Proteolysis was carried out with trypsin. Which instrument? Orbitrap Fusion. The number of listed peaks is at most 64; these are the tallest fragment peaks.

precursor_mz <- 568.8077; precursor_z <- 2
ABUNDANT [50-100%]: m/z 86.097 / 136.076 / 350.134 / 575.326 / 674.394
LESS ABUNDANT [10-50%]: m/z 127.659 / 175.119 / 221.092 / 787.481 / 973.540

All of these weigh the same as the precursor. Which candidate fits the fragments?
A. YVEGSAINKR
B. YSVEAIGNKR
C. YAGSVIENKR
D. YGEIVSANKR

D = YGEIVSANKR. In terms of matched b and y ions, the counts are 2 for A, 2 for B, 2 for C and 7 for D.

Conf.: secure
Fragment assignments:
86.097 → immonium L/I
136.076 → immonium Y
175.119 → y1+
221.092 → b2+
350.134 → b3+
575.326 → y5+
674.394 → y6+
787.481 → y7+
973.540 → y9+